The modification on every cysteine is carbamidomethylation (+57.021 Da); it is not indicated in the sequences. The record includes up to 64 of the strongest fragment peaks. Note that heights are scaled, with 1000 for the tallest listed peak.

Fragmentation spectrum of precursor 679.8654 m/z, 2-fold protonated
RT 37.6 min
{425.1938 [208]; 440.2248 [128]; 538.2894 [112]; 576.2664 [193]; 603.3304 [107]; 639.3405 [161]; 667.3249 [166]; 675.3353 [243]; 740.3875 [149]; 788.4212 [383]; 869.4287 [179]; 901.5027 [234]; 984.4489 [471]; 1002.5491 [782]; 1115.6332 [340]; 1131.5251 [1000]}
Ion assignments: 576.2664 -> y_5, 675.3353 -> y_6, 788.4212 -> y_7, 901.5027 -> y_8, 1002.5491 -> y_9, 1115.6332 -> y_10
Proposed sequence: NEITILVNDAEK, probability 0.99
Formula: C58H99N15O22
Calculated mass: 1357.7089 Da
Error: +5.4 ppm
Explained intensity: 45%
Bond coverage: 6 of 11
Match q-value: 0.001
Source protein: ATP synthase epsilon chain, chloroplastic (atpE, P09468)
Residues: 72-83
Measured neutral mass: 1357.716 Da
Peptide ends: one end was not made by the enzyme

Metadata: Sample source (organism): Arabidopsis thaliana. Sample details: strain: Col-0; time: 2.5 weeks growth; medium: soil, 16 hour photoperiod. The protease here was trypsin. Instrument used: Q Exactive.